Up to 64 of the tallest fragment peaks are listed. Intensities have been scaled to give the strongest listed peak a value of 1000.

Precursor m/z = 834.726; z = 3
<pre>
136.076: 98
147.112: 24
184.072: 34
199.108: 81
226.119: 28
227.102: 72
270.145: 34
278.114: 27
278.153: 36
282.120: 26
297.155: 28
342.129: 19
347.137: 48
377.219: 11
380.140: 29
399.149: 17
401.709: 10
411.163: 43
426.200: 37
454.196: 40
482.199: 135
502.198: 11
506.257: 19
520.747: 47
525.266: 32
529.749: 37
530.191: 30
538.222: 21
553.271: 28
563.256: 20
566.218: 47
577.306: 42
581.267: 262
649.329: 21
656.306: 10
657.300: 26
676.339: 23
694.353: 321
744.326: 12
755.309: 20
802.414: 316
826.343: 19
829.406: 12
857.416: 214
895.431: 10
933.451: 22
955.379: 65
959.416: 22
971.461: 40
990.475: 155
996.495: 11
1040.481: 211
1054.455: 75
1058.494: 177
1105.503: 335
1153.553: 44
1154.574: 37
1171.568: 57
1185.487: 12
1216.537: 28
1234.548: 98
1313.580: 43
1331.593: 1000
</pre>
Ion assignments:
147.112	y1
278.153	y2
377.219	y3
506.257	y4
577.306	y5
802.414	y7
401.709	y7²⁺
933.451	y8
990.475	y9
1105.503	y10
1234.548	y11
1331.593	y12
282.120	b3
411.163	b4
482.199	b5
581.267	b6
694.353	b7
857.416	b8
971.461	b9
1058.494	b10
529.749	b10²⁺
1171.568	b11
1216.537	y11-H2O
1313.580	y12-H2O
657.300	y12-H2O²⁺
563.256	b6-H2O
676.339	b7-H2O
1040.481	b10-H2O
520.747	b10-H2O²⁺
1153.553	b11-H2O
553.271	a6
199.108	int PE-CO
226.119	int PQ
227.102	int PE
278.114	int YN
297.155	int PQA
342.129	int PEN(deam)
399.149	int PEN(deam)G
426.200	int PQAE
525.266	int PQAEV
530.191	int PEN(deam)GM
656.306	int PQAEVM
136.076	immonium Y
Best candidate: GSHEAVLYNSIPEN(deam)GMPQAEVMK
ID confidence: 99%
PTMs: deamidation on N14; Monoisotopic mass: 2501.1567 Da; Backbone bonds with an ion: 19 of 22; From protein: phenylalanine--tRNA ligase (LOC113496381, A0A7E5VSX5); Residues: 69-91; Protein's organism: Trichoplusia ni

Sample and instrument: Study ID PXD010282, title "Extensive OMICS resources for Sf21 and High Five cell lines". Species listed for the study: Spodoptera frugiperda and Trichoplusia ni. Sample details: strain: High Five; material: cells; extract: tryptic peptides, high pH reversed-phase prefractionated; method: MaxQuant Andromeda peak list, HCD FTMS. The protease here was trypsin. The software merged each recognised isotope cluster into one peak at charge 1.